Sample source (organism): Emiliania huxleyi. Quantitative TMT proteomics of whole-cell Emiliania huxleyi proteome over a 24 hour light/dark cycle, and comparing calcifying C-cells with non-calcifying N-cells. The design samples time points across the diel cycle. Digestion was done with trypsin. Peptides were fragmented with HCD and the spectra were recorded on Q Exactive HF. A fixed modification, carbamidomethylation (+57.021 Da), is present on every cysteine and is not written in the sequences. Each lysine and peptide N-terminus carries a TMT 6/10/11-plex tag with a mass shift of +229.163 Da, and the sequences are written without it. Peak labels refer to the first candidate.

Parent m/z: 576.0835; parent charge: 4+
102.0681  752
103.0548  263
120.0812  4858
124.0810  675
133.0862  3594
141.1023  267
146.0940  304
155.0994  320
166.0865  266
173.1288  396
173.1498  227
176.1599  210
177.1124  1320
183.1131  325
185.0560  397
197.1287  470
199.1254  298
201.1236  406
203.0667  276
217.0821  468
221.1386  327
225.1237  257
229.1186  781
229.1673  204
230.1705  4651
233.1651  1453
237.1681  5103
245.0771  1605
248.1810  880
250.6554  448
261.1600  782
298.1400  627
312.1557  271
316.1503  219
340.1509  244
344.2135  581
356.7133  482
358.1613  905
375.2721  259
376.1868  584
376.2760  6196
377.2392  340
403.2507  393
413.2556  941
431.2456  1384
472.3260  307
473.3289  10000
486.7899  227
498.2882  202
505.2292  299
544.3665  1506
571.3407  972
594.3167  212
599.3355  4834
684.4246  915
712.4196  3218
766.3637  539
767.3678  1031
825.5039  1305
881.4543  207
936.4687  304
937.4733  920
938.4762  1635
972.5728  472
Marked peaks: {"120.0812": "imm(F)", "173.1288": "int SI-CO", "183.1131": "int SI-H2O", "185.0560": "int DS-H2O", "201.1236": "int SI", "203.0667": "int DS", "217.0821": "int DE-CO", "229.1186": "int ID", "230.1705": "intact tag", "233.1651": "int IF-CO", "237.1681": "y2^2", "245.0771": "int DE", "261.1600": "int IF", "298.1400": "int IDS-H2O", "316.1503": "int IDS", "340.1509": "int IDE-H2O", "344.2135": "b1", "358.1613": "int IDE", "376.1868": "int FID", "376.2760": "y1", "403.2507": "a2", "431.2456": "b2", "473.3289": "y2", "505.2292": "int FIDE", "544.3665": "y3", "571.3407": "a4", "599.3355": "b4", "684.4246": "a5", "712.4196": "b5", "825.5039": "b6", "972.5728": "b7"}
Likeliest peptide: NSPAIIFIDEIDSIAPK [high]
PTMs: only the fixed ones
Chemical formula: C100[13C]8H175N21[15N]2O31
Explained intensity: 75%
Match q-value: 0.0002
Taxon: Emiliania huxleyi
Observed mass: 2300.305 Da
Order taken from the database: P3-A4, I8-I14